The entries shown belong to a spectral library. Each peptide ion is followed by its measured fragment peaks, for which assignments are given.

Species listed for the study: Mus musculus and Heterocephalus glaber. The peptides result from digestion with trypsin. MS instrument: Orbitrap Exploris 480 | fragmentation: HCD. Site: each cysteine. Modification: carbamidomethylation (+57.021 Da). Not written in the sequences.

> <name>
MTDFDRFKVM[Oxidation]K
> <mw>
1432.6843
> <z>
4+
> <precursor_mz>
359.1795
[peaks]
(110.070,159), (120.081,345) = immonium F, (129.103,502) = y1-H2O, (130.086,164) = y1-NH3,
(147.114,158) = y1, (171.076,218), (189.086,175), (217.082,168),
(227.925,566), (227.957,999), (294.147,202) = y2, (428.889,167),
(438.744,152), (470.257,214) = y7++, (505.265,212), (511.793,317) = y8-CH4SO++,
(512.293,322) = y8-CH4SO++ isotope, (543.792,341) = y8++, (569.306,436) = y9-CH4SO++, (601.300,234) = y9++,
(601.820,226), (831.306,147)
END
Match confidence: 99%

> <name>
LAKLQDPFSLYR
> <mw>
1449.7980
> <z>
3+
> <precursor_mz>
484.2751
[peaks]
(115.087,24), (116.071,49), (120.081,227) = immonium F, (129.102,215),
(136.076,60) = immonium Y, (157.134,61) = a2, (173.129,44) = int(SL-CO), (175.119,85) = y1,
(181.133,21), (185.129,51) = b2, (200.139,55) = int(AK), (201.124,28) = int(SL),
(217.134,82) = int(PF-CO), (219.150,48), (227.944,259), (230.113,23),
(242.151,24) = int(LQ), (245.130,30) = int(PF), (247.144,40), (295.213,40) = b3-H2O,
(313.224,48) = b3, (321.156,113) = y2-NH3, (335.202,44) = b6++, (338.182,130) = y2,
(357.174,28), (370.243,30) = int(KLQ), (382.711,26) = y6-H2O++, (383.726,24) = b7++,
(391.713,123) = y6++, (408.296,45) = b4-H2O, (424.254,31), (426.308,57) = b4,
(434.246,26) = y3-NH3, (443.268,25), (451.264,160) = y3, (521.273,35) = y4-NH3,
(538.299,999) = y4, (538.404,42), (554.366,80) = b5, (556.307,100),
(574.305,44), (582.324,40), (623.390,32), (633.848,38) = y10++,
(634.359,43), (651.378,48) = b6-H2O, (653.368,48), (667.355,36) = y5-H2O,
(669.391,264) = b6, (685.368,378) = y5, (764.418,38) = y6-H2O, (766.454,28) = b7,
(771.428,25), (782.419,420) = y6, (897.452,70) = y7, (1008.489,26) = y8-NH3,
(1025.513,78) = y8, (1138.589,58) = y9
END
Match confidence: 99%